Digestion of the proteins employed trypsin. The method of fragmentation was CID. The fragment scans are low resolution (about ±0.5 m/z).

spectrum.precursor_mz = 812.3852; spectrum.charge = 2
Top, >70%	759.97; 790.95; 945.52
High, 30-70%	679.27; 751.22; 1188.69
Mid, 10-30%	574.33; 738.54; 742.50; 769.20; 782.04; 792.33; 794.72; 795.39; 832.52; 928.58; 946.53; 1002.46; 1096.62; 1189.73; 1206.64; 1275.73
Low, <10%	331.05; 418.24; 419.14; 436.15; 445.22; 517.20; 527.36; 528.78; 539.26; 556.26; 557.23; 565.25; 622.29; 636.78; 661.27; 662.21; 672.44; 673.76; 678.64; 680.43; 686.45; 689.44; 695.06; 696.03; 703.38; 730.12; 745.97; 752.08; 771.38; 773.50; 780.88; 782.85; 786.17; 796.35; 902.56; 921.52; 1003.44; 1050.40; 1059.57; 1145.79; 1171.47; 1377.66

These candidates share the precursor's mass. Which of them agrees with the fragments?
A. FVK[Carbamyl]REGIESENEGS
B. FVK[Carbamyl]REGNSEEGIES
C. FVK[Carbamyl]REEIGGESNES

FVK[Carbamyl]REEIGGESNES, candidate C. Matched b and y ion counts: 13 for A, 11 for B and 22 for C.

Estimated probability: 90%
Assigned peaks: 331.05 (y3-H2O) | 418.24 (b3) | 436.15 (y4) | 556.26 (b4-H2O) | 557.23 (b4-NH3) | 565.25 (y5) | 574.33 (b4) | 622.29 (y6) | 661.27 (y7-H2O) | 662.21 (y7-NH3) | 679.27 (y7) | 680.43 (y7 M+1) | 686.45 (b5-NH3) | 689.44 (y12²⁺) | 703.38 (b5) | 759.97 (b13²⁺) | 792.33 (y8) | 832.52 (b6) | 921.52 (y9) | 928.58 (b7-NH3) | 945.52 (b7) | 946.53 (b7 M+1) | 1002.46 (b8) | 1003.44 (b8 M+1) | 1050.40 (y10) | 1059.57 (b9) | 1188.69 (b10) | 1189.73 (b10 M+1) | 1206.64 (y11) | 1275.73 (b11) | 1377.66 (y12)